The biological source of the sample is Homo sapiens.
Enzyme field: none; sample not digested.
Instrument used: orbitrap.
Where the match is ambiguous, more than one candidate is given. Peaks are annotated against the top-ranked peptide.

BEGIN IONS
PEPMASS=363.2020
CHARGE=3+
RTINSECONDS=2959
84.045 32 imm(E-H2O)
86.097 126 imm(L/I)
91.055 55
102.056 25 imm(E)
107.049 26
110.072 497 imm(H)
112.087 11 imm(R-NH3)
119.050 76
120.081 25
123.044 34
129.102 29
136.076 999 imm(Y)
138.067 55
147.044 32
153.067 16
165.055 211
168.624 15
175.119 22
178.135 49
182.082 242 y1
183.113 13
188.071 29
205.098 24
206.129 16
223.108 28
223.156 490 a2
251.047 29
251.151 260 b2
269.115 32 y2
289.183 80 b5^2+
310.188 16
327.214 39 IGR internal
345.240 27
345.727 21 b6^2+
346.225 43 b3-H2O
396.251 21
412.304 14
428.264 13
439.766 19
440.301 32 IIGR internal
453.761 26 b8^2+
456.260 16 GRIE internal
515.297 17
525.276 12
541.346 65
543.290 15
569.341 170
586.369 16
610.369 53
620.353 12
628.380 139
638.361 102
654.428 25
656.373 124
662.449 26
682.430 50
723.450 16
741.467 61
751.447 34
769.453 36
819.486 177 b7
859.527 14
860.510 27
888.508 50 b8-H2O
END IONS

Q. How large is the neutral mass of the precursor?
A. With 1.00728 as the proton mass, (m/z − 1.00728) × 3 = 1086.584 Da.

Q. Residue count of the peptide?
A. 9 residues in total.

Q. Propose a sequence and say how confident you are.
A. HIIGRIESY (99%)

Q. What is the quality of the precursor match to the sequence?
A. The m/z calculates to 363.2013, so the error is +1.8 ppm.